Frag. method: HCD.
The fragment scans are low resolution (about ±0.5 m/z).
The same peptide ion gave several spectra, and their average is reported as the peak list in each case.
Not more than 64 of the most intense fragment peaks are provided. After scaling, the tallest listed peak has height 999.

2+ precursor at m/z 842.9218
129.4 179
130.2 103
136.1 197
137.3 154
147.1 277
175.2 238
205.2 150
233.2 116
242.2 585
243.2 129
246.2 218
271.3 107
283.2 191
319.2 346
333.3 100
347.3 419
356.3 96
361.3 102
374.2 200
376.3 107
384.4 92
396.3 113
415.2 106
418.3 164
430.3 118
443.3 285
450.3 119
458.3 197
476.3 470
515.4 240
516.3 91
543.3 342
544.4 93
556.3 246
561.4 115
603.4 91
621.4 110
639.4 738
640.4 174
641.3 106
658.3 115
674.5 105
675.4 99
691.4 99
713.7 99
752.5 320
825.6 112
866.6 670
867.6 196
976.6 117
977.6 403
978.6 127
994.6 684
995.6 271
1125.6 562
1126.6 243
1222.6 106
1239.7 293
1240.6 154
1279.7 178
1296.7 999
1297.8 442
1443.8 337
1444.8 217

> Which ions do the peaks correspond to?
| m/z | ion |
|---|---|
| 147.1 | y1 +K |
| 246.2 | y2 +V |
| 347.3 | y3 +T |
| 476.3 | y4 +E |
| 639.4 | y5 +Y |
| 752.5 | y6 +L |
| 866.6 | y7 +N |
| 994.6 | y8 +Q |
| 1125.6 | y9 +M |
| 1239.7 | y10 +N |
| 1296.7 | y11 +G |
| 1443.8 | y12 +F |
| 242.2 | b3 +AGI |
| 691.4 | b7 |
| 458.3 | y4-H2O |
| 621.4 | y5-H2O |
| 976.6 | y8-H2O |
| 977.6 | y8-NH3 |
| 1222.6 | y10-NH3 |
| 1279.7 | y11-NH3 |
| 543.3 | b6-NH3 |
| 361.3 | a4 |
| 418.3 | a5 |
| 136.1 | immonium Y |
| 544.4 | b6-NH3 isotope |
| 640.4 | y5 isotope |
| 867.6 | y7 isotope |
| 978.6 | y8-NH3 isotope |
| 995.6 | y8 isotope |
| 1126.6 | y9 isotope |
| 1240.6 | y10 isotope |
| 1297.8 | y11 isotope |
| 1444.8 | y12 isotope |

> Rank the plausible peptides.
AGIFGNMQNLYETVK (very high, 99%)

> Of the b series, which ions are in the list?
b3 and b7.

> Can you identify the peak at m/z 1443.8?
The ion observed at m/z 1443.8 is y12. It represents the last 12 residues (FGNMQNLYETVK), charge 1+.

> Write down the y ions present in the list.
y1, y2, y3, y4, y5, y6, y7, y8, y9, y10, y11 and y12.

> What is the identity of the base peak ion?
You are looking at y11 at m/z 1296.7, which corresponds to the last 11 residues (GNMQNLYETVK), charge 1+.